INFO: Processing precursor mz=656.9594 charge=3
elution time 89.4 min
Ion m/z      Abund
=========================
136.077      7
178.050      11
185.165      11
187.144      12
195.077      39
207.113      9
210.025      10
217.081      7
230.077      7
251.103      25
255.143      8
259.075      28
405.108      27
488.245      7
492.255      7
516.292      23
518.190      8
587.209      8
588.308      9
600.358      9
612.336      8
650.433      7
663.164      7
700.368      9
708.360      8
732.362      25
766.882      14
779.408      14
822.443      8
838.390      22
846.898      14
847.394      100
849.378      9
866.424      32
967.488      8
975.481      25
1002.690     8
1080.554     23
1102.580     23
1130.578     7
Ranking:
1. EM(+15.99)C(+57.02)DELSIKN(+0.98)TDNLNR (90%)
Chemical formula: C77H129N23O33S2; Calculated mass: 1967.8565 Da; Explained intensity: 52%; Cleavages seen: 7 of 15; Protein: UPF0174 protein HP_1588 (HP_1588, O26107); Taxon: Helicobacter pylori; Precursor neutral mass: 1967.856 Da
Ions assigned: 217.081 int(N(+0.98)T), 230.077 int(DN), 259.075 b2-H2O, 405.108 int(C(+57.02)DE), 488.245 y8(2+), 516.292 y4, 518.190 int(C(+57.02)DEL), 588.308 y10(2+), 663.164 b5-H2O, 700.368 y12-H2O(2+), 732.362 y6, 766.882 y13(2+), 838.390 y14-NH3(2+), 846.898 y14(2+), 847.394 y7, 975.481 y8

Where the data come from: Sample conditions: organism: Helicobacter pylori. The digesting enzyme was trypsin.